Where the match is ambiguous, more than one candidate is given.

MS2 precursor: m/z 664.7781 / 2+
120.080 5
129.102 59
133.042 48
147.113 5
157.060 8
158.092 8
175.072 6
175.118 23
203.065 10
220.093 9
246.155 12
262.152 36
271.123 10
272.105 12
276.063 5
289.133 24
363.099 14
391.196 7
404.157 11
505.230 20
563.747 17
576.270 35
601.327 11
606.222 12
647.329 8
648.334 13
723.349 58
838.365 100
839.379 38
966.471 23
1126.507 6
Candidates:
1) SDC(+57.02)KDFANESR - 0.99
Modified residues: carbamidomethylation on C3 | Formula: C52H81N17O22S | Error: -3.5 ppm | Intensity explained: 72% | Cleavages seen: 9 of 10 | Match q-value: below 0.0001 | Neutral mass: 1327.542 Da | Stretches of unproven order: S1-D2
Peak labels:
120.080 5 imm F
129.102 59 ?
133.042 48 imm C(cam)
147.113 5 ?
157.060 8 ?
158.092 8 y1-NH3
175.072 6 a2
175.118 23 y1
203.065 10 b2
220.093 9 ?
246.155 12 ?
262.152 36 y2
271.123 10 ?
272.105 12 ?
276.063 5 internal-DC(+57.02)
289.133 24 internal-C(+57.02)K
363.099 14 b3
391.196 7 y3
404.157 11 b7-NH3++
505.230 20 y4
563.747 17 y9++
576.270 35 y5
601.327 11 ?
606.222 12 b5
647.329 8 ?
648.334 13 ?
723.349 58 y6
838.365 100 y7
839.379 38 ?
966.471 23 y8
1126.507 6 y9

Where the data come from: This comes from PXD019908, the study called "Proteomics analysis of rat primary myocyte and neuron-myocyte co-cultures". Species: Rattus norvegicus. The digestion used trypsin. The measurements were made on Q Exactive.